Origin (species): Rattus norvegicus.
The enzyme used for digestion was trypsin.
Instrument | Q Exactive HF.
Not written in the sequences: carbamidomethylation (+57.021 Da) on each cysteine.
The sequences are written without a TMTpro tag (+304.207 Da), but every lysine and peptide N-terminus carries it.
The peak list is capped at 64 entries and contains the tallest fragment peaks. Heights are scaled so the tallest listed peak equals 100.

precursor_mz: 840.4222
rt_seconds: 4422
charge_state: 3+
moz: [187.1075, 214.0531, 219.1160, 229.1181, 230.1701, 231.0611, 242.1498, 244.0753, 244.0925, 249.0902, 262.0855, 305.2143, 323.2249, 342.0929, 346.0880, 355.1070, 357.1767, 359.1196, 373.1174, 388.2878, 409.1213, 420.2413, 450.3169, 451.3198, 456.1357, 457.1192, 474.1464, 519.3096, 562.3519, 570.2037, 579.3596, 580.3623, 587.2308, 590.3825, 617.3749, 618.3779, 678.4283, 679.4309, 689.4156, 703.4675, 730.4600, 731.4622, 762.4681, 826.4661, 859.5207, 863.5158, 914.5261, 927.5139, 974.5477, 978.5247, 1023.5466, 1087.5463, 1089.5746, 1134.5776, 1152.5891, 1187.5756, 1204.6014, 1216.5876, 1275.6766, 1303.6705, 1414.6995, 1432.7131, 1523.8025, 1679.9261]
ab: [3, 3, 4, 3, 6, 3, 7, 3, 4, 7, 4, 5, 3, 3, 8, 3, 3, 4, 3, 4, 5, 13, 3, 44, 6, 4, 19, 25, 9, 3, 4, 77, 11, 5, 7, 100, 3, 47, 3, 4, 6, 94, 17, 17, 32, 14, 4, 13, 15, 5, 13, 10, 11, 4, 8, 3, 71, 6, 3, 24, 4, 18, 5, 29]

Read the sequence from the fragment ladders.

A precursor at m/z 840.4222 with charge 3+ means a neutral mass of 2518.245 Da.

In the y series, reading runs from the C-terminus and begins at water plus a proton (19.018):
y1 451.3198: +432.3020 = K(+304.21)
y2 580.3623: +129.0425 = E
y3 679.4309: +99.0686 = V
y4 826.4661: +147.0352 = M(+15.99)
y5 927.5139: +101.0478 = T
y6 1087.5463: +160.0324 = C(+57.02)
y7 1216.5876: +129.0413 = E
The whole peptide (MH+) lies 1302.66 above the last y ion, matching unidentified residues

The b series is read from the N-terminus and starts from a proton (1.007):
b1 420.2413: +419.2340 = D with the terminal +304.21
b2 519.3096: +99.0683 = V
b3 618.3779: +99.0683 = V
b4 731.4622: +113.0843 = L/I
b5 859.5207: +128.0585 = Q
b6 974.5477: +115.0270 = D
b7 1089.5746: +115.0269 = D
b8 1204.6014: +115.0268 = D
b9 1303.6705: +99.0691 = V
b10 1432.7131: +129.0426 = E

The matching peptide is DVVIQDDDVECTM[Oxidation]VEK; 2518.243 Da is its calculated mass. The masses do not tell L from I, so that choice is not read from the ladders.

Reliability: near certain
What each peak is: y1+ = 451.3198, y2+ = 580.3623, y3+ = 679.4309, y4+ = 826.4661, y5+ = 927.5139, y6+ = 1087.5463, y7+ = 1216.5876, b1+ = 420.2413, b2+ = 519.3096, b3+ = 618.3779, b4+ = 731.4622, b5+ = 859.5207, b6+ = 974.5477, b7+ = 1089.5746, b8+ = 1204.6014, b9+ = 1303.6705, b10+ = 1432.7131, y2-H2O+ = 562.3519, y4-CH4SO+ = 762.4681, y5-CH4SO+ = 863.5158, y6-CH4SO+ = 1023.5466, y7-CH4SO+ = 1152.5891, b8-NH3+ = 1187.5756, b10-H2O+ = 1414.6995, a3+ = 590.3825, a4+ = 703.4675, a9+ = 1275.6766, internal VE = 229.1181, internal DD = 231.0611, internal IQ = 242.1498, internal CT-H2O = 244.0753, internal QD = 244.0925, internal TM[Oxidation] = 249.0902, internal CT = 262.0855, internal DDD = 346.0880, internal IQD = 357.1767, internal QDD = 359.1196, internal CTM[Oxidation] = 409.1213, internal QDDD = 474.1464, intact tag = 305.2143